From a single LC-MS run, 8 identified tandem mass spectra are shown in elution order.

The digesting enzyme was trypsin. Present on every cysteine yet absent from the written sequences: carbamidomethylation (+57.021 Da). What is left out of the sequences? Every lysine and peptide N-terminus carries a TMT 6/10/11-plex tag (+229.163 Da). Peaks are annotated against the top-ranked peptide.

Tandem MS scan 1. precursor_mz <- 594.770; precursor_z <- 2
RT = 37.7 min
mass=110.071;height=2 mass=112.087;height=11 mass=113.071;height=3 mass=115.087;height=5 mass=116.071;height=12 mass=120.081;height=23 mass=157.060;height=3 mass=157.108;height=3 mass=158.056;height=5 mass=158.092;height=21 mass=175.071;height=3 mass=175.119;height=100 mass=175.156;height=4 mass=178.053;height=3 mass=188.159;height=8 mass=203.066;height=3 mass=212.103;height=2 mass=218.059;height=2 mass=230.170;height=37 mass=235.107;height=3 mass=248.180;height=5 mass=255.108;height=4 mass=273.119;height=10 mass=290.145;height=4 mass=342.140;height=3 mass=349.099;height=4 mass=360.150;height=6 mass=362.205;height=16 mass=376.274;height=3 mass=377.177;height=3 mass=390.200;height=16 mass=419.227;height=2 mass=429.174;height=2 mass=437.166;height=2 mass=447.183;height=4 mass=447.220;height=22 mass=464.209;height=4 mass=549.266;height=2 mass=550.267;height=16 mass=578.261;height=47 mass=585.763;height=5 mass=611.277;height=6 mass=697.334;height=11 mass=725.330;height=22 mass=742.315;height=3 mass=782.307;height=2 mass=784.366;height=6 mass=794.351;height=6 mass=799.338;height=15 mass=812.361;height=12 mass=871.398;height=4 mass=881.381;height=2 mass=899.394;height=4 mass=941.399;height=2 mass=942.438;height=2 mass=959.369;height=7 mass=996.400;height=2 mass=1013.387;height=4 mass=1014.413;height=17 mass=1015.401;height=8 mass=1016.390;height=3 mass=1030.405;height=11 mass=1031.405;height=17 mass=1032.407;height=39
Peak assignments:
  112.087 imm R-17
  120.081 imm F
  157.060 internal SS-18
  157.108 y1-18
  158.092 y1-17
  175.071 internal SS
  175.119 y1
  203.066 internal SD
  230.170 cleaved tag
  235.107 internal FS
  273.119 y2-17
  290.145 y2
  360.150 y3-17
  362.205 a1
  377.177 y3
  390.200 b1
  419.227 a2
  437.166 internal FSSD
  447.183 y4-17
  447.220 b2
  464.209 y4
  550.267 a3
  578.261 b3
  585.763 prec-18^2
  611.277 y5
  697.334 a4
  725.330 b4
  742.315 y6
  782.307 y7-17
  784.366 a5
  794.351 b5-18
  799.338 y7
  812.361 b5
  871.398 a6
  881.381 b6-18
  899.394 b6
  996.400 b7-18
  1014.413 b7
Potential peptides:
  CGMFSSDR, probability 99%
Theoretical neutral mass: 1187.5266 Da
Matched intensity: 74%

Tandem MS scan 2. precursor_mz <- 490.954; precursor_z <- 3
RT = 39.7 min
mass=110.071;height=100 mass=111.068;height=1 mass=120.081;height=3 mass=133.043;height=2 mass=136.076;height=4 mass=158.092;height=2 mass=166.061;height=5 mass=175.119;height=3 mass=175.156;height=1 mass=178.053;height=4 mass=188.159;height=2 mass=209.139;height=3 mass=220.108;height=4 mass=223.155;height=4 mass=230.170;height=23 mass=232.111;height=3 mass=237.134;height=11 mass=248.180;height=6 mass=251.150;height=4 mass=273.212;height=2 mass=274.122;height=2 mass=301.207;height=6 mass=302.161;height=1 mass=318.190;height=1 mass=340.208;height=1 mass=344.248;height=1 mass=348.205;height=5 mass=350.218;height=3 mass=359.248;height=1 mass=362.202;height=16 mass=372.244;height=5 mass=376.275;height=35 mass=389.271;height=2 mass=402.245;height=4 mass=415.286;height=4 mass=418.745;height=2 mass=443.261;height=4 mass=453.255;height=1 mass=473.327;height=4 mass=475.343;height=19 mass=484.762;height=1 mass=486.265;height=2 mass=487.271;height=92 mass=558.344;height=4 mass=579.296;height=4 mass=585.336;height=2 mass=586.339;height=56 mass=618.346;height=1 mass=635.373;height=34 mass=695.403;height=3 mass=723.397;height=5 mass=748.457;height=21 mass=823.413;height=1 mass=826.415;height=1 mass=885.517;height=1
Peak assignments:
  110.071 imm H
  133.043 imm C(cam)
  209.139 internal VH-28
  223.155 internal HL-28
  230.170 cleaved tag
  237.134 internal VH
  251.150 internal HL
  273.212 a1
  274.122 internal LC
  301.207 b1
  318.190 y3^2
  344.248 a2
  350.218 internal VHL
  359.248 y1-17
  362.202 b5^2
  372.244 b2
  376.275 y1
  418.745 b6^2
  443.261 y5^2
  475.343 y2
  487.271 b3
  558.344 a4
  586.339 b4
  618.346 y3-17
  635.373 y3
  695.403 a5
  723.397 b5
  748.457 y4
  885.517 y5
Potential peptides:
  AADVHLCVK, probability 99%
Theoretical neutral mass: 1469.8430 Da
Matched intensity: 87%

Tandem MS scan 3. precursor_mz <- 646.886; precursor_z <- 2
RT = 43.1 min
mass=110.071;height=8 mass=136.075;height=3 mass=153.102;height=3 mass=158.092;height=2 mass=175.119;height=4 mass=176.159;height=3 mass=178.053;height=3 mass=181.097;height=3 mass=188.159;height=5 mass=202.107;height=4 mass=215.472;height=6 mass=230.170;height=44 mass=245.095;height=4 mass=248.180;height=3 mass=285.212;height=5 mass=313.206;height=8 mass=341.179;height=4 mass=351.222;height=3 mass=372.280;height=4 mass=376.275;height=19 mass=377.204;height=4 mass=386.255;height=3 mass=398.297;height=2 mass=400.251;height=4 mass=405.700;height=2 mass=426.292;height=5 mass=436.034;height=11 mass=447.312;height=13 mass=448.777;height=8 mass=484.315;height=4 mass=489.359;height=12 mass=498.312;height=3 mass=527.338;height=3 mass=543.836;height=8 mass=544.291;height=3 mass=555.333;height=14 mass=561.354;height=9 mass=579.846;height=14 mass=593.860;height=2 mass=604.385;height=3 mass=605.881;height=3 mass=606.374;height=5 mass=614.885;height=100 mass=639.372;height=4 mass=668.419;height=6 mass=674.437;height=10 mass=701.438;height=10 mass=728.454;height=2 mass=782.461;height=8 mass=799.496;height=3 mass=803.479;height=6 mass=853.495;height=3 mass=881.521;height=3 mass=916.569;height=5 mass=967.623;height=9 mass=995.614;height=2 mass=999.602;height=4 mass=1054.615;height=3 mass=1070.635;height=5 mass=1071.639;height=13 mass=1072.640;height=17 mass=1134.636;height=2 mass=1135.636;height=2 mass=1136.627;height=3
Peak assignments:
  230.170 cleaved tag
  376.275 y1
  377.204 b1
  426.292 b2-64
  447.312 y2
  555.333 b3-64
  561.354 y3
  614.885 prec-64^2
  668.419 b4-64
  674.437 y4
  782.461 b5-64
  803.479 y5
  853.495 b6-64
  916.569 y6
Potential peptides:
  M(+15.99)LELNAK, probability 90%
Theoretical neutral mass: 1291.7576 Da
Matched intensity: 50%

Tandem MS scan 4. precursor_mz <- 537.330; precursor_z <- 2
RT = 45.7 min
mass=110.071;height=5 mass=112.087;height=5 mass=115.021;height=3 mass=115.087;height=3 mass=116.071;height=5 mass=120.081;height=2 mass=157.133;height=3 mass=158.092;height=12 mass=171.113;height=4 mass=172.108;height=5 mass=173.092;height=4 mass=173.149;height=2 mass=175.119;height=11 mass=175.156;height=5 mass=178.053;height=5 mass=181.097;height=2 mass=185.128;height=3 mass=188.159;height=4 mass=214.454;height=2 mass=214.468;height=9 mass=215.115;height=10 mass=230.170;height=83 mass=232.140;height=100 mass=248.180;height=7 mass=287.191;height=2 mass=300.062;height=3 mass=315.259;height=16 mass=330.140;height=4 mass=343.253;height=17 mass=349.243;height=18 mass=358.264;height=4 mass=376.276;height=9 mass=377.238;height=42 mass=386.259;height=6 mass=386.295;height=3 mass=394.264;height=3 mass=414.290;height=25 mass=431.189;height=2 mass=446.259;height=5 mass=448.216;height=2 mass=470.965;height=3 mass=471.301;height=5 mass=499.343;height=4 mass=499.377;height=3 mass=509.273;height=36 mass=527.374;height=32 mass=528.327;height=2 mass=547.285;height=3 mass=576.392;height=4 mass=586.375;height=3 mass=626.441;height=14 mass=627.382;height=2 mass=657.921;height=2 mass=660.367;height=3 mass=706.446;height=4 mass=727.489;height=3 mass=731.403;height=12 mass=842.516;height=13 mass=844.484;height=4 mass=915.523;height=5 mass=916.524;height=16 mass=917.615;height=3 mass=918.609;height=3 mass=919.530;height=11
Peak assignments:
  112.087 imm R-17
  157.133 internal AL-28
  158.092 y1-17
  175.119 y1
  185.128 internal AL
  215.115 y2-17
  230.170 cleaved tag
  232.140 y2
  315.259 a1
  330.140 y3-17
  343.253 b1
  386.295 a2
  414.290 b2
  431.189 y4-17
  448.216 y4
  499.377 a3
  527.374 b3
  528.327 prec-18^2
  547.285 y5
  626.441 b4
  660.367 y6
  727.489 b5
  731.403 y7
  842.516 b6
Potential peptides:
  IALVTDGR, probability 99%
Theoretical neutral mass: 1072.6443 Da
Matched intensity: 59%

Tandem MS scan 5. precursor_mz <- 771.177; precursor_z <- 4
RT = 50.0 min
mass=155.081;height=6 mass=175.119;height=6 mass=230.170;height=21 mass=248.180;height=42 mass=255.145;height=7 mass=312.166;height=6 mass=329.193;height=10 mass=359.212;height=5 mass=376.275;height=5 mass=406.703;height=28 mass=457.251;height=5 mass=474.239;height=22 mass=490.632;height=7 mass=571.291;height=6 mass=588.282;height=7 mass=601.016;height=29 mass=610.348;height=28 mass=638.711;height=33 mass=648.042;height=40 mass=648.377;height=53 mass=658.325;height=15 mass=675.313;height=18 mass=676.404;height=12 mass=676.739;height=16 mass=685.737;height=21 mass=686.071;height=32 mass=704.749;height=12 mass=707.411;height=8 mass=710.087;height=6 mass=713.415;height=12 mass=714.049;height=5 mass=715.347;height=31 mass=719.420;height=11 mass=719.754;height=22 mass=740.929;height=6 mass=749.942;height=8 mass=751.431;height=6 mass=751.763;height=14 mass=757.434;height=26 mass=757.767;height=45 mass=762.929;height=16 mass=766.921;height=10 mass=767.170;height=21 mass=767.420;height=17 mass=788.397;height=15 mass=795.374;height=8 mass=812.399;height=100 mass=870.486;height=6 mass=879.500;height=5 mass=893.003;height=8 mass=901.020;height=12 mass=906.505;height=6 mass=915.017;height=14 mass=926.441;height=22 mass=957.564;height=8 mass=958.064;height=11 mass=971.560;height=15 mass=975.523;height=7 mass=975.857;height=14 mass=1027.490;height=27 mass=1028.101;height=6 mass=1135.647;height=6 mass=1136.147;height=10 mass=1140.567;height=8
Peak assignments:
  155.081 internal PG
  175.119 y1
  230.170 cleaved tag
  255.145 y2-17
  312.166 y3-17
  329.193 y3
  359.212 b1
  406.703 y8^2
  457.251 y4
  474.239 b2
  571.291 y5
  588.282 b3
  610.348 b12^3
  648.042 b13^3
  648.377 b13^3 isotope
  658.325 y6
  675.313 b4
  685.737 b14^3
  686.071 b14^3 isotope
  715.347 y7
  719.420 b15^3
  719.754 b15^3 isotope
  740.929 b9-17^2
  757.434 b16^3
  757.767 b16^3 isotope
  766.921 prec-17^4
  767.170 prec-17^4 isotope
  767.420 prec-17^4 2nd isotope
  788.397 b5
  795.374 y8-17
  812.399 y8
  906.505 b12-17^2
  915.017 b12^2
  926.441 y9
  971.560 b13^2
  1027.490 y10
  1028.101 b14^2
  1135.647 b16^2
  1136.147 b16^2 isotope
  1140.567 y11
Potential peptides:
  EDNSLPVRKPSFLITNPGSNQGPR, probability 99%
Theoretical neutral mass: 3080.6773 Da
Matched intensity: 72%

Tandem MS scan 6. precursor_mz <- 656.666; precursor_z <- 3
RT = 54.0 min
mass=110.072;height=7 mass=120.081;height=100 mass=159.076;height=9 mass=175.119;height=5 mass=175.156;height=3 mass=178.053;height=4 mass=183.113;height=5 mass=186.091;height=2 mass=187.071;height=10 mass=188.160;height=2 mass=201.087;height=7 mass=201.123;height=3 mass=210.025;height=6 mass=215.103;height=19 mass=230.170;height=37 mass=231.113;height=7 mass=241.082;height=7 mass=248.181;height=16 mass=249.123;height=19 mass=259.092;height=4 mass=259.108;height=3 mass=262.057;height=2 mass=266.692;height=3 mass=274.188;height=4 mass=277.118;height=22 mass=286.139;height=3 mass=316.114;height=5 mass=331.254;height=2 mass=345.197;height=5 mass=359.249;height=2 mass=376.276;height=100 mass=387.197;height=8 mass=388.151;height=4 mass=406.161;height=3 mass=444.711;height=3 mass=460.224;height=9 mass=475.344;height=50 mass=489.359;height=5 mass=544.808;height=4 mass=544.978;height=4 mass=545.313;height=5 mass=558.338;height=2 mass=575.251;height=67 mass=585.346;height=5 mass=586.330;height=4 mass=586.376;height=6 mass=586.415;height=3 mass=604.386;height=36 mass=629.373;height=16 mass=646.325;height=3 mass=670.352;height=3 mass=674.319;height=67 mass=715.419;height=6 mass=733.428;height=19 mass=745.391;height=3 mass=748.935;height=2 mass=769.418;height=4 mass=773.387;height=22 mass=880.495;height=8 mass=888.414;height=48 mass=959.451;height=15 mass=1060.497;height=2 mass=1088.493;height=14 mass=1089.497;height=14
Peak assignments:
  120.081 imm F
  159.076 internal DA-28
  187.071 internal DA
  201.087 internal AE
  215.103 internal DV
  230.170 cleaved tag
  241.082 internal EE-18
  249.123 internal EF-28
  259.092 internal EE
  259.108 internal EF-18
  277.118 internal EF
  286.139 internal VDA
  316.114 internal DAE
  345.197 b1
  359.249 y1-17
  376.276 y1
  388.151 internal EFE-18
  406.161 internal EFE
  460.224 b2
  475.344 y2
  575.251 b3
  586.376 y3-18
  604.386 y3
  646.325 a4
  674.319 b4
  715.419 y4-18
  733.428 y4
  745.391 a5
  773.387 b5
  880.495 y5
  888.414 b6
  959.451 b7
  1060.497 a8
  1088.493 b8
  1089.497 b8 isotope
Potential peptides:
  DDDVVDAEFEEVK, probability 99%
Theoretical neutral mass: 1966.9777 Da
Matched intensity: 84%

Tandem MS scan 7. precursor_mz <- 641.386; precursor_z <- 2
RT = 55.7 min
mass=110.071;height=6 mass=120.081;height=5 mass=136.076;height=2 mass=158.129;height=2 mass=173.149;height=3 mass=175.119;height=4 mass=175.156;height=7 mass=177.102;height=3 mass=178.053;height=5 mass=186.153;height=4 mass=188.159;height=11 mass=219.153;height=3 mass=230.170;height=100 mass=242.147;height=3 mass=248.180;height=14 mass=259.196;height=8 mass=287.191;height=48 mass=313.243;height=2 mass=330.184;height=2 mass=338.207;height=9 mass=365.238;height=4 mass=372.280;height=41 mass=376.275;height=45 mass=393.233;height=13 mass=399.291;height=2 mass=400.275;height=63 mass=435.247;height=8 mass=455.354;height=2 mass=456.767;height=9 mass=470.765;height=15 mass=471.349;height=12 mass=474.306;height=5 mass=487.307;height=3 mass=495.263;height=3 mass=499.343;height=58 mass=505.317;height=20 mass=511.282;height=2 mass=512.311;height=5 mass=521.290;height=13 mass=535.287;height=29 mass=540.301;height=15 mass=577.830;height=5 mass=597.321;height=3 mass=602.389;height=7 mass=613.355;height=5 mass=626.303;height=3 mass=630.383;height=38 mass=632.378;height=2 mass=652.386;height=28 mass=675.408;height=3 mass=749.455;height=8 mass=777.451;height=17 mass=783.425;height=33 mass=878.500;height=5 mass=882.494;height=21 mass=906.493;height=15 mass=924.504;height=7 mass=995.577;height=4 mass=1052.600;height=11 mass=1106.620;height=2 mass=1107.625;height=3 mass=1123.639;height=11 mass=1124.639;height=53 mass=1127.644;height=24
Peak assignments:
  120.081 imm F
  230.170 cleaved tag
  259.196 a1
  287.191 b1
  372.280 a2
  376.275 y1
  400.275 b2
  471.349 a3
  487.307 y2-18
  499.343 b3
  505.317 y2
  602.389 a4
  630.383 b4
  632.378 prec-18^2
  652.386 y3
  749.455 a5
  777.451 b5
  783.425 y4
  878.500 a6
  882.494 y5
  906.493 b6
  995.577 y6
Potential peptides:
  GIVMFEK, probability 99%
Theoretical neutral mass: 1280.7568 Da
Matched intensity: 63%

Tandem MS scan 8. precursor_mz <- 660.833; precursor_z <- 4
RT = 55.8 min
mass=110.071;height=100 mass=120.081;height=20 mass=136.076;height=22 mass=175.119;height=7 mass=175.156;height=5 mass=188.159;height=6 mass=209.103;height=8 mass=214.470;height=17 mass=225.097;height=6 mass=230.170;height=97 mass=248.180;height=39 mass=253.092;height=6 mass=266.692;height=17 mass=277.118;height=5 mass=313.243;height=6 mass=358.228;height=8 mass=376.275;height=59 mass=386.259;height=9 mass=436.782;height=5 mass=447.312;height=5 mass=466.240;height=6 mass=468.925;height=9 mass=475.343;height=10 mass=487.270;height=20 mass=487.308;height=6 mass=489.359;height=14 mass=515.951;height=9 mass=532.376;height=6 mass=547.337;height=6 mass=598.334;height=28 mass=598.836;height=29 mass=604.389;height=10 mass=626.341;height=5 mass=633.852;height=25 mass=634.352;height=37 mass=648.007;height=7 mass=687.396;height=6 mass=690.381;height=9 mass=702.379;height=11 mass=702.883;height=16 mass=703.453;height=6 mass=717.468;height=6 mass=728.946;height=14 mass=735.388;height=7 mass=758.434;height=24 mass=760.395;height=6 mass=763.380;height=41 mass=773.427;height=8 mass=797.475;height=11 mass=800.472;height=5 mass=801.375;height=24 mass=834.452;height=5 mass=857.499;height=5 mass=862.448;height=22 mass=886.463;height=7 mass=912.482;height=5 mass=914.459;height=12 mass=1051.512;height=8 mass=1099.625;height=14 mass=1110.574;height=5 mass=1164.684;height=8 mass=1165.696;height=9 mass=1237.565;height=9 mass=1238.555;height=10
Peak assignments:
  110.071 imm H
  120.081 imm F
  136.076 imm Y
  209.103 internal HA
  225.097 internal DH-28
  230.170 cleaved tag
  253.092 internal DH
  266.692 y2^2
  277.118 internal EF
  358.228 b1
  376.275 y1
  487.270 b2
  532.376 y2
  598.334 y9^2
  598.836 y9^2 isotope
  633.852 y10^2
  634.352 y10^2 isotope
  687.396 y4-17
  702.379 y11^2
  702.883 y11^2 isotope
  735.388 a4
  763.380 b4
  834.452 a5
  857.499 y6-17
  862.448 b5
  1237.565 b8
Potential peptides:
  QEFEVMEDHAGTYGLGDRK, probability 99%
Theoretical neutral mass: 2639.3055 Da
Matched intensity: 63%